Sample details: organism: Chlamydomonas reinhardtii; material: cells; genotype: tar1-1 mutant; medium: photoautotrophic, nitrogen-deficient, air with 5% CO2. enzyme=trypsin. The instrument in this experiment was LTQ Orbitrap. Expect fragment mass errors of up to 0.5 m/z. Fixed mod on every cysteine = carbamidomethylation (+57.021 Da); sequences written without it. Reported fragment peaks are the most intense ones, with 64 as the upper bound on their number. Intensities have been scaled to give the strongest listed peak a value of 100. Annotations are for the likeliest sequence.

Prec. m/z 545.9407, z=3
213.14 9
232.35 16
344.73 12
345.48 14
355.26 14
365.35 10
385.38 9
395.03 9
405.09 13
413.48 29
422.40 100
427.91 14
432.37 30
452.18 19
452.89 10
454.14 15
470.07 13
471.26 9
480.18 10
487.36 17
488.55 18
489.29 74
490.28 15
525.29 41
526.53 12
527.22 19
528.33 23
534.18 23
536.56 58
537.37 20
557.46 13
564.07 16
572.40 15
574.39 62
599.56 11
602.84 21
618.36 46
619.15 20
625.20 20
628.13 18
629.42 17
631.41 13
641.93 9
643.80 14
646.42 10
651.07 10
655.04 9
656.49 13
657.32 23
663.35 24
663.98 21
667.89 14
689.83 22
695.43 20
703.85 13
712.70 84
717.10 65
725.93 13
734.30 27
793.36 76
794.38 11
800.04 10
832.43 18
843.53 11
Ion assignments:
mz,ion
232.35,y2
432.37,y4
489.29,y5
618.36,y6
843.53,y8
422.40,y8^2
572.40,y11^2
712.70,y13^2
213.14,b2
793.36,b7
574.39,b10^2
602.84,b11^2
646.42,b12^2
525.29,b10-98^2
490.28,y5 iso1
794.38,b7 iso1
Putative IDs:
1) LVS[Phospho]LKGDPQEGSLGR	0.99
Matched intensity: 42%
Bond coverage: 8 of 14
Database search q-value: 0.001
Observed mass: 1634.800 Da
Order taken from the database: L1-V2, S3-L4, K5-D7, P8-Q9, G14-R15